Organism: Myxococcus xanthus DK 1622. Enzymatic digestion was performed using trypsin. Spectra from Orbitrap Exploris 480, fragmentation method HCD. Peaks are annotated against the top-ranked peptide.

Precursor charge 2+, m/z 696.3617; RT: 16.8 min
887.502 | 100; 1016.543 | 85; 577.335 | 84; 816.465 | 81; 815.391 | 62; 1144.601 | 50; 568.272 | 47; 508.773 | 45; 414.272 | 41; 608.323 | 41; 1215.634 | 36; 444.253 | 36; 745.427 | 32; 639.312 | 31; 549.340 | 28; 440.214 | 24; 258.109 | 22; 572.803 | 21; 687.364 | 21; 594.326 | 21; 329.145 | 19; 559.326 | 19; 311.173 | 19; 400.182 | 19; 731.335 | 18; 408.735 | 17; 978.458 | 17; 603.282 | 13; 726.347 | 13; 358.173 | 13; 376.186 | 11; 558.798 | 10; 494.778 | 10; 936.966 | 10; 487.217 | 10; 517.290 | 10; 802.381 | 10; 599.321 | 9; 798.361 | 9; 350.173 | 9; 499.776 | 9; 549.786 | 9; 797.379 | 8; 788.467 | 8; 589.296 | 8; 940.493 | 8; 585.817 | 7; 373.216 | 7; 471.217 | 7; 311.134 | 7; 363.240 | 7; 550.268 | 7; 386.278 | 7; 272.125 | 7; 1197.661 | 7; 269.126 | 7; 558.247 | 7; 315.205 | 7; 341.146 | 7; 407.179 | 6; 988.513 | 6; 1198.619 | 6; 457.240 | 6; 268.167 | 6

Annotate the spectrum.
{"376.19": "y4", "815.39": "y9", "978.46": "y10", "315.21": "b3", "414.27": "b4", "577.34": "b5", "745.43": "b7", "373.22": "b7(2+)", "816.47": "b8", "408.74": "b8(2+)", "887.50": "b9", "444.25": "b9(2+)", "1016.54": "b10", "508.77": "b10(2+)", "1144.60": "b11", "572.80": "b11(2+)", "1215.63": "b12", "608.32": "b12(2+)", "358.17": "y4-H2O", "487.22": "y5-H2O", "558.25": "y6-H2O", "797.38": "y9-H2O", "798.36": "y9-NH3", "559.33": "b5-H2O", "499.78": "b10-H2O(2+)", "1198.62": "b12-NH3", "599.32": "b12-H2O(2+)", "386.28": "a4", "549.34": "a5", "788.47": "a8", "687.36": "precursor-H2O(2+)", "258.11": "internal-EQ", "272.13": "internal-AAE", "311.13": "internal-AEQ-H2O", "311.17": "internal-PAAA", "329.15": "internal-AEQ", "350.17": "internal-SVY", "400.18": "internal-AAEQ", "440.21": "internal-PAAAE", "568.27": "internal-PAAAEQ"}

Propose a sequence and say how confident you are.
KVSVYPAAAEQASA 99%

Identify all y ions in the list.
y4, y9 and y10.

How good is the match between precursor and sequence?
Since the calculated m/z is 696.3619, the error works out to -0.3 ppm.

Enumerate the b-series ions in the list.
b3, b4, b5, b7, b8, b9, b10, b11 and b12.